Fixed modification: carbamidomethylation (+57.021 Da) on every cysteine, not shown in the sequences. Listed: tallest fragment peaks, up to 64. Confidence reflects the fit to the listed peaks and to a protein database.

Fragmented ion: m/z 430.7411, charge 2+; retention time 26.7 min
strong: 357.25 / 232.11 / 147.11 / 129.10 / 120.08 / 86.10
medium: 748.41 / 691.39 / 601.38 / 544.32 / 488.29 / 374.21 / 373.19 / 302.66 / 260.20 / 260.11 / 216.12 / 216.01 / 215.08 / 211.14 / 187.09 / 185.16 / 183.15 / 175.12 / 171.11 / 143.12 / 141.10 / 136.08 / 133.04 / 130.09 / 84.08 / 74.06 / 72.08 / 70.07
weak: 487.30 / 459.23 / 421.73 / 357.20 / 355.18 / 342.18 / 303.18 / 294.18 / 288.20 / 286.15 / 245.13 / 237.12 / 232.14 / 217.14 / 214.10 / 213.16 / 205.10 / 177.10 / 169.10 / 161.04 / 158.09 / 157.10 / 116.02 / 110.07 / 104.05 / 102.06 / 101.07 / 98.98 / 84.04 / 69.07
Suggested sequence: CVIMPLK
P(correct): 99%
PTMs: only the fixed ones
Monoisotopic mass: 859.4660 Da
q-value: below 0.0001
Source protein: Thyroid hormone receptor interactor 10 (EmuJ_000125900, A0A087VYS2)
Protein's organism: Echinococcus multilocularis
Order not shown by the fragments: C1-V2
Assigned peaks:
147.11 → y1
260.20 → y2
357.25 → y3
488.29 → y4
601.38 → y5
260.11 → b2
373.19 → b3
129.10 → y1-H2O
130.09 → y1-NH3
355.18 → b3-H2O
133.04 → a1
232.11 → a2
421.73 → parent-H2O++
183.15 → internal PL-CO
185.16 → internal VI-CO
211.14 → internal PL
213.16 → internal VI
217.14 → internal IM-CO
245.13 → internal IM
342.18 → internal IMP
70.07 → immonium P
72.08 → immonium V
84.08 → immonium K-NH3
86.10 → immonium L/I
104.05 → immonium M

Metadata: The specimen is from Echinococcus multilocularis. Experimental condition: material: metacestode vesicle tissue; method: nanoLC C18, Q Exactive, data-dependent label-free. Protein cleavage by trypsin. These are HCD spectra.